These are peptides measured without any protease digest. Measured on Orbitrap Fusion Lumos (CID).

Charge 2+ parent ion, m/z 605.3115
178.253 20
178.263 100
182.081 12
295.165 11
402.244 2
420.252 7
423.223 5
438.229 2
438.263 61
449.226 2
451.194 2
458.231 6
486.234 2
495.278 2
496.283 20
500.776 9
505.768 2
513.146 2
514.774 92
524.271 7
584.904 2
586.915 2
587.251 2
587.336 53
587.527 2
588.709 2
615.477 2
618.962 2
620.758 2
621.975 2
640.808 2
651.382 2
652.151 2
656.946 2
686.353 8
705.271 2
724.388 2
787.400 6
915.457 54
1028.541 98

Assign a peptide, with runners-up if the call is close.
YPGPASLTQIY
Confidence: firm
Lower-ranked matches: none

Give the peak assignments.
* 182.081 = y1
* 295.165 = y2
* 423.223 = y3
* 486.234 = b5
* 524.271 = y4
* 686.353 = b7
* 724.388 = y6
* 787.400 = b8
* 915.457 = b9
* 1028.541 = b10

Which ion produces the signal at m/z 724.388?
m/z 724.388 is y6: the last 6 residues (SLTQIY), charge 1+.

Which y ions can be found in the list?
y1, y2, y3, y4 and y6.

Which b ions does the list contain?
b5, b7, b8, b9 and b10.

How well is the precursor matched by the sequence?
Expected m/z 605.3111; deviation +0.6 ppm.